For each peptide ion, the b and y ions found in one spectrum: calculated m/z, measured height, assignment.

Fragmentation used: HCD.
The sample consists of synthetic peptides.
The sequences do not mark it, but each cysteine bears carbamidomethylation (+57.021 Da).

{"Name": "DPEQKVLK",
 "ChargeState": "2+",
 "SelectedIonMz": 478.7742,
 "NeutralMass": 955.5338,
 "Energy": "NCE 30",
 "peak_list": [[147.113, 23, "y1"], [213.087, 7, "b2"], [260.197, 11, "y2"], [342.130, 5, "b3"], [359.265, 4, "y3"], [372.734, 2, "y6++"], [405.721, 1, "b7++"], [421.261, 100, "y7++"], [470.188, 2, "b4"], [487.360, 5, "y4"], [598.283, 3, "b5"], [615.419, 10, "y5"], [697.352, 8, "b6"], [744.461, 11, "y6"], [810.436, 7, "b7"]]}

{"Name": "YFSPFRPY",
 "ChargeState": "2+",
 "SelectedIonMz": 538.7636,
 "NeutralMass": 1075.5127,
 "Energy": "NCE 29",
 "peak_list": [[279.134, 4, "y2"], [311.139, 29, "b2"], [340.182, 30, "y5++"], [383.698, 11, "y6++"], [398.171, 8, "b3"], [435.235, 3, "y3"], [448.227, 4, "b7++"], [582.303, 12, "y4"], [679.356, 56, "y5"], [766.388, 100, "y6"], [895.446, 1, "b7"], [913.457, 15, "y7"]]}

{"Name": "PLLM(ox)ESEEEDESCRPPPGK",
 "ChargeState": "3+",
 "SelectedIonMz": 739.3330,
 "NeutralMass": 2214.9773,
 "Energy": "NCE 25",
 "peak_list": [[147.113, 5, "y1"], [211.144, 28, "b2"], [301.187, 2, "y3"], [324.228, 11, "b3"], [398.240, 3, "y4"], [449.732, 10, "y8++"], [471.264, 8, "b4"], [495.293, 20, "y5"], [514.253, 15, "y9++"], [571.767, 5, "y10++"], [600.306, 7, "b5"], [636.288, 6, "y11++"], [651.394, 2, "y6"], [687.338, 2, "b6"], [700.809, 6, "y12++"], [765.330, 6, "y13++"], [808.846, 25, "y14++"], [811.424, 5, "y7"], [816.381, 5, "b7"], [861.353, 38, "b14++"], [873.368, 29, "y15++"], [898.456, 6, "y8"], [909.880, 2, "b15++"], [945.423, 6, "b8"], [946.885, 48, "y16++"], [958.406, 5, "b16++"], [1003.427, 100, "y17++"], [1027.499, 2, "y9"], [1035.443, 8, "b18++"], [1059.970, 24, "y18++"], [1074.466, 5, "b9"], [1142.526, 3, "y10"], [1189.493, 8, "b10"], [1318.536, 2, "b11"]]}

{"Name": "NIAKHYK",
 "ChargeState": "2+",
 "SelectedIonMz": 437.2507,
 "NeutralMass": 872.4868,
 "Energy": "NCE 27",
 "peak_list": [[147.113, 20, "y1"], [228.134, 22, "b2"], [299.171, 6, "b3"], [310.176, 14, "y2"], [323.687, 2, "y5++"], [380.229, 23, "y6++"], [447.235, 21, "y3"], [564.325, 2, "b5"], [575.330, 12, "y4"], [646.367, 100, "y5"], [727.389, 6, "b6"], [759.451, 16, "y6"]]}

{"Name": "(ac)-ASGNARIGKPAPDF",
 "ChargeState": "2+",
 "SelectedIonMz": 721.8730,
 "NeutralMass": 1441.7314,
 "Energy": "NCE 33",
 "peak_list": [[166.086, 2, "y1"], [201.087, 4, "b2"], [258.108, 3, "b3"], [281.113, 13, "y2"], [372.151, 3, "b4"], [378.166, 100, "y3"], [443.188, 5, "b5"], [449.203, 6, "y4"], [497.775, 14, "b10++"], [533.294, 6, "b11++"], [536.301, 1, "y10++"], [546.256, 16, "y5"], [581.820, 2, "b12++"], [599.290, 9, "b6"], [621.833, 3, "y12++"], [639.333, 23, "b13++"], [665.349, 7, "y13++"], [674.351, 2, "y6"], [712.374, 5, "b7"], [731.372, 3, "y7"], [769.395, 8, "b8"], [844.456, 3, "y8"], [897.490, 62, "b9"], [994.543, 4, "b10"], [1000.557, 2, "y9"], [1065.580, 53, "b11"], [1071.595, 2, "y10"], [1185.637, 1, "y11"], [1242.659, 1, "y12"], [1329.691, 1, "y13"]]}

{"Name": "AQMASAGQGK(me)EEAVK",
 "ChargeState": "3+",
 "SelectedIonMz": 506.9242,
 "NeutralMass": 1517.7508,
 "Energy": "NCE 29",
 "peak_list": [[147.113, 7, "y1"], [200.103, 29, "b2"], [246.181, 3, "y2"], [317.218, 2, "y3"], [331.143, 3, "b3"], [446.261, 1, "y4"], [480.261, 5, "y9++"], [515.780, 8, "y10++"], [559.296, 27, "y11++"], [594.815, 42, "y12++"], [660.335, 100, "y13++"], [774.436, 3, "y7"], [959.516, 4, "y9"], [1030.553, 1, "y10"], [1117.585, 3, "y11"]]}

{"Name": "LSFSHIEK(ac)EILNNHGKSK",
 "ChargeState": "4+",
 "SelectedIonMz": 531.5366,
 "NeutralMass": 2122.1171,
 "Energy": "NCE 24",
 "peak_list": [[201.123, 11, "b2"], [437.246, 2, "y11+++"], [449.249, 2, "y8++"], [505.791, 3, "y9++"], [517.954, 1, "y13+++"], [557.282, 2, "b9++"], [563.641, 6, "y14+++"], [570.312, 6, "y10++"], [592.651, 10, "y15+++"], [641.674, 73, "y16+++"], [655.365, 4, "y11++"], [670.363, 2, "y6"], [670.685, 100, "y17+++"], [719.886, 3, "y12++"], [776.428, 3, "y13++"], [784.406, 2, "y7"], [844.958, 2, "y14++"], [888.474, 2, "y15++"]]}